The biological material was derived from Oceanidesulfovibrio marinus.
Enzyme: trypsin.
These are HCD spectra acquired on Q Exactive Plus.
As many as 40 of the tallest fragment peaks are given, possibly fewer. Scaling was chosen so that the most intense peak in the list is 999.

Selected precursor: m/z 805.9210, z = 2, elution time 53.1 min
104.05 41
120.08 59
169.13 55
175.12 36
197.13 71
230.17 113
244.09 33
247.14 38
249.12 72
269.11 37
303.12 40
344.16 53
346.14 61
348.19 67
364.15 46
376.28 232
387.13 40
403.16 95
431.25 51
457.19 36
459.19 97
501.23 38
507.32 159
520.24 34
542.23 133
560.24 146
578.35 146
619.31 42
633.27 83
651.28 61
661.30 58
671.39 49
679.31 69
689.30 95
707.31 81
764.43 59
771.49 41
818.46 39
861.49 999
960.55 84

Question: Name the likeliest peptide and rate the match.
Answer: VGMDTFVPWAMK(tmt)
Posterior probability: 99%
Other possibilities: none

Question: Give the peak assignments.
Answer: 376.28 y1, 507.32 y2, 578.35 y3, 764.43 y4, 861.49 y5, 960.55 y6, 403.16 b4, 651.28 b6, 633.27 b6-H2O, 169.13 internal VP-CO, 197.13 internal VP, 247.14 internal FV, 249.12 internal TF, 346.14 internal DTF-H2O, 348.19 internal TFV, 364.15 internal DTF, 104.05 imm(M), 120.08 imm(F), 230.17 whole tag

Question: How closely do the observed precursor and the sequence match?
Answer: Theory gives m/z 805.9172; the error is then +4.7 ppm.

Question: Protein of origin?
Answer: Amino acid ABC transporter substrate-binding protein (DQK91_17565, A0A6P1ZCS0), residues 50 to 61.

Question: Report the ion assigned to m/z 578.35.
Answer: Ion y3 is the peak at m/z 578.35: the last 3 residues (AMK), charge 1+.